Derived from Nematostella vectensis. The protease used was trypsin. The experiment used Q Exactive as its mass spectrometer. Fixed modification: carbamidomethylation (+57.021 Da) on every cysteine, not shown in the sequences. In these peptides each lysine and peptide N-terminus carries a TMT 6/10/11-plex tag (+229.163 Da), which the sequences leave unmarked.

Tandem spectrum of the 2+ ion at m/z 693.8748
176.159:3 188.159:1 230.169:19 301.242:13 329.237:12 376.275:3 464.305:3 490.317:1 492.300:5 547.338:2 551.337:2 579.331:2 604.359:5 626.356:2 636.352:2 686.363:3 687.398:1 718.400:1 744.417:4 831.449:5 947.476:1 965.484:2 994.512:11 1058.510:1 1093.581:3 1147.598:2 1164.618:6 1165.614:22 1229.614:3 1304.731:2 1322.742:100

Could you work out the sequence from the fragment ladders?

The precursor sits at m/z 693.8748 with charge 2+, so the neutral mass is 1385.735 Da.

The y series goes from the C-terminus, and its starting value is water plus a proton (19.018):
y1 376.275: +357.257 = K(+229.16)
y2 490.317: +114.042 = N
y3 547.338: +57.021 = G
y4 604.359: +57.021 = G
y? 1058.510: +454.151 = residues left unassigned
Gap from the last y ion to MH+: 328.23 = V with the terminal +229.16

The b series goes from the N-terminus, and its starting value is a proton (1.007):
b1 329.237: +328.230 = V with the terminal +229.16
b2 492.300: +163.063 = Y
b3 579.331: +87.031 = S
b4 636.352: +57.021 = G

Given the precursor mass, the b ion at 636.352 and the y ion at 604.359 break bonds that are 147.04 apart: M(+15.99)

matched_peptide = VYSGM[+15.9949]GGNK; calculated_mass = 1385.738 Da.

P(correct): 0.99
What each peak is:
230.169	intact tag
301.242	a1
329.237	b1
376.275	y1
464.305	a2
490.317	y2
492.300	b2
547.338	y3
551.337	a3
579.331	b3
604.359	y4
636.352	b4
687.398	y5-CH4SO
744.417	y6-CH4SO
831.449	y7-CH4SO
947.476	b8-CH4SO
994.512	y8-CH4SO
1058.510	y8